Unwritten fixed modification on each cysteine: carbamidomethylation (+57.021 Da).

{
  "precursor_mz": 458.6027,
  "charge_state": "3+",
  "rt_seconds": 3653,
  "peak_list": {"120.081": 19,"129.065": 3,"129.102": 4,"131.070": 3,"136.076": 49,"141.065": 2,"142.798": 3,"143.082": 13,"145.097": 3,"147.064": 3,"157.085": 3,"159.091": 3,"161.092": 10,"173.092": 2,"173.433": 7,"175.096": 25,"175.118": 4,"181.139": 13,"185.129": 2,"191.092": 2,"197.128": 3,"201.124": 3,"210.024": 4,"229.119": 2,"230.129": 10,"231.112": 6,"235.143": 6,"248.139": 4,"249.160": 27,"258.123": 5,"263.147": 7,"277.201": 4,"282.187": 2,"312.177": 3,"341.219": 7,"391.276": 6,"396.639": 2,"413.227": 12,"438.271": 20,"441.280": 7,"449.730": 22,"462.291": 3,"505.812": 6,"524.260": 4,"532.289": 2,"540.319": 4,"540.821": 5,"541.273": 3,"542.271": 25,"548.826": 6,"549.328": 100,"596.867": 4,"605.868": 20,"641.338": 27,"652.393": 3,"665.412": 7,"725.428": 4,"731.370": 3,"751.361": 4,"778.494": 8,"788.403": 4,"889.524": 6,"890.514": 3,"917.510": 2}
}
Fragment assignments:
- 181.14: y1
- 391.28: y3
- 277.20: y4^2
- 462.29: y7^2
- 505.81: y8^2
- 549.33: y9^2
- 605.87: y10^2
- 665.41: y5-NH3
- 778.49: y6-NH3
- 540.32: y9-H2O^2
- 540.82: y9-NH3^2
- 596.87: y10-H2O^2
- 249.16: a2
- 201.12: int. IS
- 136.08: Y immonium
First choice: YISSQIER[Label:13C(6)]PIR[Label:13C(6)]
How sure: almost certain, 99%
Calculated mass: 1372.7866 Da; Precursor mass error: -0.2 ppm; Bonds covered: 7 of 10; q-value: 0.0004; Species: Homo sapiens; Observed mass: 1372.786 Da; Order not shown by the fragments: Q5-E7, P9-I10

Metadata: The analysed material came from Homo sapiens. Protease: trypsin. Tandem mass spectra were obtained on Orbitrap Fusion by means of HCD fragmentation.